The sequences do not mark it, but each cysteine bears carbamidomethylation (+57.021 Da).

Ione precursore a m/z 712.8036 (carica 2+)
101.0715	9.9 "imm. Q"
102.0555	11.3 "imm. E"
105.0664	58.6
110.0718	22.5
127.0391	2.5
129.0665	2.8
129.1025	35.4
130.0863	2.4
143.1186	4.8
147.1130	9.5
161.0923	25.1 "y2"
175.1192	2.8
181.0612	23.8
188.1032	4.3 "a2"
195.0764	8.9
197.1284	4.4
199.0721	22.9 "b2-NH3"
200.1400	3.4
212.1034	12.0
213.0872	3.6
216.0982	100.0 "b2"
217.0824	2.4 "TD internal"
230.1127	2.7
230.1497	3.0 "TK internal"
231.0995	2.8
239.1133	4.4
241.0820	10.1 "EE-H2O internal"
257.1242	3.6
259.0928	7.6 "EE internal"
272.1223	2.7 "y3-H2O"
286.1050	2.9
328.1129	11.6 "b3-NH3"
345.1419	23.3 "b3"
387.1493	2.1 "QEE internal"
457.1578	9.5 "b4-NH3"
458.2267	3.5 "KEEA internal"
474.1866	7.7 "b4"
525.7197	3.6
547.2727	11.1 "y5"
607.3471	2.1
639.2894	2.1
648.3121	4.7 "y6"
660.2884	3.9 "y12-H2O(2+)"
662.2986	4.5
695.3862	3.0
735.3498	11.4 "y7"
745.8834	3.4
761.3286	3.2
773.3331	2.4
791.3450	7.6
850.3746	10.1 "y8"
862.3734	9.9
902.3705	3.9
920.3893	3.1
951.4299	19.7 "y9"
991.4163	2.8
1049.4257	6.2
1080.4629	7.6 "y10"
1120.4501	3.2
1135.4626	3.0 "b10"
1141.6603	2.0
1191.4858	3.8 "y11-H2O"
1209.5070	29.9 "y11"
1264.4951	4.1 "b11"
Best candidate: SQEETDSTKEEAA 99%
Monoisotopic mass: 1423.5951 Da | Precursor mass error: -1.7 ppm | Backbone bonds with an ion: 9 of 12 | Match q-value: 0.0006 | Taxon: Mus musculus | Observed mass: 1423.593 Da | Cleavage: one end was not made by the enzyme | Order not fixed by the main ion series: S1-Q2, K9-E10

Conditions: The sample was obtained from Mus musculus. Conditions of this sample: strain: NOD; material: pancreatic islets. enzyme=trypsin. MS used: timsTOF. The peak lists were processed by MaxQuant, which moves fragments of known charge to their 1+ m/z.